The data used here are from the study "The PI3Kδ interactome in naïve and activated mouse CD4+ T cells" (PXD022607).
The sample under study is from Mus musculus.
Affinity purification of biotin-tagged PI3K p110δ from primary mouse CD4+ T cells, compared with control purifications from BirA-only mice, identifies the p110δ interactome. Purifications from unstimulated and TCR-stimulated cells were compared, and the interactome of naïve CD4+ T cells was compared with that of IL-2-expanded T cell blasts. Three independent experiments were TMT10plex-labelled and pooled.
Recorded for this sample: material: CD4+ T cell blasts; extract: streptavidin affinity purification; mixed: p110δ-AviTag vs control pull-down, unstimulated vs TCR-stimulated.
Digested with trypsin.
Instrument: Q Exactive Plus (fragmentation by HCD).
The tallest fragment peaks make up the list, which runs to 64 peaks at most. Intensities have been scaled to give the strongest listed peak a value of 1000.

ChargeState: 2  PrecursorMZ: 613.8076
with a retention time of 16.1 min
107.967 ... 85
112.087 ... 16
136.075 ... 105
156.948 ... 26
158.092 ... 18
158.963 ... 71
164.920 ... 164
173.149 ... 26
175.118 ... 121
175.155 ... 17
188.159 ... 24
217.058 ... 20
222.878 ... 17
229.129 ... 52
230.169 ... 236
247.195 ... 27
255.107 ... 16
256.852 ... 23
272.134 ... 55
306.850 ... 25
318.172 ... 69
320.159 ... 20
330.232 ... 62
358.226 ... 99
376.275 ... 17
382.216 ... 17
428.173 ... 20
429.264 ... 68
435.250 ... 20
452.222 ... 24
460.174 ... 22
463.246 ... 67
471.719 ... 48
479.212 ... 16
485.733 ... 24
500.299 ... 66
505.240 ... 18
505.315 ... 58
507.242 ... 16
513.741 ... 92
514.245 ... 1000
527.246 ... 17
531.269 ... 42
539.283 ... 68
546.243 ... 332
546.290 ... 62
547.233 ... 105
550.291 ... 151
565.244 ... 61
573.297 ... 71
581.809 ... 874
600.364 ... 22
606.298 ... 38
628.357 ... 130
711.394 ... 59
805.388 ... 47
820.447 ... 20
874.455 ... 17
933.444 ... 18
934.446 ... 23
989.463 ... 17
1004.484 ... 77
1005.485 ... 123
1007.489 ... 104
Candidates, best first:
#1 [TMT6plex]-QAAQM[Oxidation]YNR: good
Mods: a TMT 6/10/11-plex tag on the N-terminus and oxidation on M5 | Mass error: -5.7 ppm | Species: Mus musculus
Matched peaks: 112.087 is immonium R-NH3 | 136.075 is immonium Y | 158.092 is y1-NH3 | 175.118 is y1 | 230.169 is whole tag | 272.134 is y2-NH3 | 330.232 is a1 | 358.226 is b1 | 429.264 is b2 | 452.222 is y3 | 500.299 is b3 | 581.809 is precursor-CH4SO²⁺ | 600.364 is a4 | 628.357 is b4 | 711.394 is b5-CH4SO | 805.388 is y7-CH4SO | 874.455 is b6-CH4SO